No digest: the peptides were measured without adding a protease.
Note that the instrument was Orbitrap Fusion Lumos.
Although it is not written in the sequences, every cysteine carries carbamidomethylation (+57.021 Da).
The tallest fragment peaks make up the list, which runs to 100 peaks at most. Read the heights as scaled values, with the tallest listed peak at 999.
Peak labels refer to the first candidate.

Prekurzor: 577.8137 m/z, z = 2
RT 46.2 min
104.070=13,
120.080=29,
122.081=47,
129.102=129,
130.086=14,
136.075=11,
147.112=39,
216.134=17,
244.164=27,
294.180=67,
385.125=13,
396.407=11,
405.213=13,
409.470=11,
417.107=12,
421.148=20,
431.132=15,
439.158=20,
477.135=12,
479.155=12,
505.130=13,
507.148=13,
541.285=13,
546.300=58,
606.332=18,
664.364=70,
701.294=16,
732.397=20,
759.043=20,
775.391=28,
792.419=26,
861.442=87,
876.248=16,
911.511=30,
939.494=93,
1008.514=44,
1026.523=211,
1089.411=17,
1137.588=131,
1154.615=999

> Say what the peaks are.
[(147.112, "y_1 +K"), (294.180, "y_2 +F"), (664.364, "y_6"), (792.419, "y_7 +Q"), (939.494, "y_8 +F"), (1026.523, "y_9 +S"), (216.134, "b_2 +KS"), (732.397, "b_7"), (861.442, "b_8 +E"), (1008.514, "b_9 +F"), (129.102, "y_1-H2O"), (130.086, "y_1-NH3"), (405.213, "y_3-H2O"), (775.391, "y_7-NH3"), (1154.615, "parent"), (120.080, "imm F")]

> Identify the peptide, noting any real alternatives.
{"KSFQGALEFK": "99%"}

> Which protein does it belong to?
ATP-binding cassette sub-family B member 10, mitochondrial (ABCB10, Q9NRK6), residues 486 to 495.

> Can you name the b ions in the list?
b2, b7, b8 and b9.

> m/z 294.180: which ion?
That peak, m/z 294.180, is y_2: the last 2 residues (FK), charge 1+.

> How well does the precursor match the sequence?
By calculation the m/z is 577.8139, which means an error of -0.3 ppm.